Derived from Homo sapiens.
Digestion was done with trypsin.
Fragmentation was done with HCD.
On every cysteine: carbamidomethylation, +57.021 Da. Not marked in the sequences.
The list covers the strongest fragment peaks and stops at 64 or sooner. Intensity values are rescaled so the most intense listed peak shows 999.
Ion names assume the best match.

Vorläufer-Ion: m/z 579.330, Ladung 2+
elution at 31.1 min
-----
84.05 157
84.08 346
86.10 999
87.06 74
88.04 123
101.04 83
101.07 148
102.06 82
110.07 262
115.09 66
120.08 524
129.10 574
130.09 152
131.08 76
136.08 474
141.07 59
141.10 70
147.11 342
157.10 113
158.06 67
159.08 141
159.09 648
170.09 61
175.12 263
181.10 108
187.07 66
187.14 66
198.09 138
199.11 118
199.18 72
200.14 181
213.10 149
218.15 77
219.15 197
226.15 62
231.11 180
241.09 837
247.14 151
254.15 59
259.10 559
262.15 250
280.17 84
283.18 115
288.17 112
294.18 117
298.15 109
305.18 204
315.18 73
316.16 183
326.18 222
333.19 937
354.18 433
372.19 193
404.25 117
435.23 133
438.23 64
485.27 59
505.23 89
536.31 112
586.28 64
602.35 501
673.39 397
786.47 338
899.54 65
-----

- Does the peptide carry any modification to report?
  Yes, list carbamylation on the N-terminus.

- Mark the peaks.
  84.08: imm(K-NH3), 86.10: imm(L/I), 101.04: b1, 129.10: y1-H2O, 130.09: y1-NH3, 131.08: int. GT-CO, 141.07: int. GT-H2O, 147.11: y1, 158.06: b2, 159.08: int. GT, 181.10: int. PT-H2O, 199.11: int. PT, 200.14: y2-H2O, 218.15: y2, 231.11: a3, 241.09: b3-H2O, 259.10: b3, 305.18: y3, 354.18: b4-H2O, 372.19: b4, 404.25: y4, 485.27: b5, 602.35: y6, 673.39: y7, 786.47: y8

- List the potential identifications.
    [Carbamyl]-GGTILAPTVSAK: 0.99

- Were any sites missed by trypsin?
  Missed sites: 0.

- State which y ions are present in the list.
  y1, y2, y3, y4, y6, y7 and y8.

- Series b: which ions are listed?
  b1, b2, b3, b4 and b5.